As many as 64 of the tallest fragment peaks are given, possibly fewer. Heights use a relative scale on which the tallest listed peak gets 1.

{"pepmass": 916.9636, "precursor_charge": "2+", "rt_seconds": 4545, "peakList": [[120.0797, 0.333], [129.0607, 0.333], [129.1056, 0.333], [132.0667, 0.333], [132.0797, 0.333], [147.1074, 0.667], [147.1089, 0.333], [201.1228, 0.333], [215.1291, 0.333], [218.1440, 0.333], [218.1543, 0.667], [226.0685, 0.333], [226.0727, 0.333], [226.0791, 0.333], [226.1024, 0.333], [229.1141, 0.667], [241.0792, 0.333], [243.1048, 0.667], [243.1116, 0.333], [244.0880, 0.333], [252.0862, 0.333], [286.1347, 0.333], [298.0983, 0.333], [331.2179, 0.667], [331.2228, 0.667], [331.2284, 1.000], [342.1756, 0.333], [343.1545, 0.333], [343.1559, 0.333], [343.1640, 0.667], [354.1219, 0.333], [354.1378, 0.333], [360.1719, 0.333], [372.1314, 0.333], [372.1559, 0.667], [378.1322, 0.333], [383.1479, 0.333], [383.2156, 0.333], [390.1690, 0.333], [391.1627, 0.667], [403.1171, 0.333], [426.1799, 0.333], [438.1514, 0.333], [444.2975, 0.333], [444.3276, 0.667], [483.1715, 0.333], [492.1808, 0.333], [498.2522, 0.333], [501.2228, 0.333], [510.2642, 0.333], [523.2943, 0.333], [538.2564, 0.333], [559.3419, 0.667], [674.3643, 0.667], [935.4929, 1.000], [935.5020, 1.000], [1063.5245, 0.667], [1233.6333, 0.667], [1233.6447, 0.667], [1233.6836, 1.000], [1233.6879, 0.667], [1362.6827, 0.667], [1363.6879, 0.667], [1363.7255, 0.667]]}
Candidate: VENQEGIQNFDDILAK - confident, 99%
Modifications: none; Source protein: Pyruvate kinase (CHLRE_12g533550v5, A8IVR6); Position in protein: 239-254; Organism: Chlamydomonas reinhardtii; Measured neutral mass: 1831.913 Da; Order not shown by the fragments: V1-E2, G6-I7, N9-F10, D12-I13, L14-K16
Identified fragments:
F immonium	120.0797
a2	201.1228
b2	229.1141
y3	331.2284
b3	343.1640
y5	559.3419
y6	674.3643
y8	935.4929
y9	1063.5245
y11	1233.6447
y12	1362.6827
y12 iso1	1363.6879

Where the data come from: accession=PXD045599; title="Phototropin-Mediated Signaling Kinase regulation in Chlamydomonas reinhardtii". The analysed material came from Chlamydomonas reinhardtii. Phosphoproteomics of Chlamydomonas reinhardtii wild type and phototropin mutant cells to find kinases in the phototropin signaling pathway. Cells were dark acclimated and then exposed to blue light. The sample was digested using trypsin. Acquisition instrument: TripleTOF 5600.